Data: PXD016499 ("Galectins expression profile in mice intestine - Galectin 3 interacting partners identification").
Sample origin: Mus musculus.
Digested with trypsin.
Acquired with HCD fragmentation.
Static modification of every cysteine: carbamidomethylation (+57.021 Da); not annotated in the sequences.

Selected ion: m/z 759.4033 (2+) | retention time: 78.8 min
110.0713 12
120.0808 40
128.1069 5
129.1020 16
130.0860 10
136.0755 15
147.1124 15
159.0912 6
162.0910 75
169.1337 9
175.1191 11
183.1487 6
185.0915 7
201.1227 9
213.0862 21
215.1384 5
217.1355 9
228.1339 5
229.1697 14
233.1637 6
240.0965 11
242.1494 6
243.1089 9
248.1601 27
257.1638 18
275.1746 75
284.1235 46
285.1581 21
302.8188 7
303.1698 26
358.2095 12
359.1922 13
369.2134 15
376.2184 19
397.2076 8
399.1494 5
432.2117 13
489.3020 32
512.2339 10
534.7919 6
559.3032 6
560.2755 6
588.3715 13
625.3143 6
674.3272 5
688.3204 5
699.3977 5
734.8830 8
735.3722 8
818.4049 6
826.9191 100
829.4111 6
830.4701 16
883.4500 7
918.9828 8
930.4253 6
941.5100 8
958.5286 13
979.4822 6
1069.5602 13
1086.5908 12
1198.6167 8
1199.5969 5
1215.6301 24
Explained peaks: y1 (147.1124); y2 (248.1601); y3 (376.2184); y4 (489.3020); y5 (588.3715); y7 (830.4701); y8 (958.5286); y9 (1086.5908); y10 (1215.6301); b2 (303.1698); b3 (432.2117); b4 (560.2755); b7 (930.4253); y1-18 (129.1020); y1-17 (130.0860); y3-18 (358.2095); y3-17 (359.1922); y6-17 (699.3977); y8-17 (941.5100); y9-17 (1069.5602); y9-18(2+) (534.7919); b2-18 (285.1581); a1 (162.0910); a2 (275.1746); internal QV (228.1339); internal LQ (242.1494); internal QN (243.1089); imm F (120.0808)
First choice: (ac)-FLEQQNQVLQTK
Reliability: 0.85
Alternatives: something else 0.15
Cleavages seen: 9 of 11
Measured neutral mass: 1516.792 Da
Order taken from the database: F1-L2, N6-Q7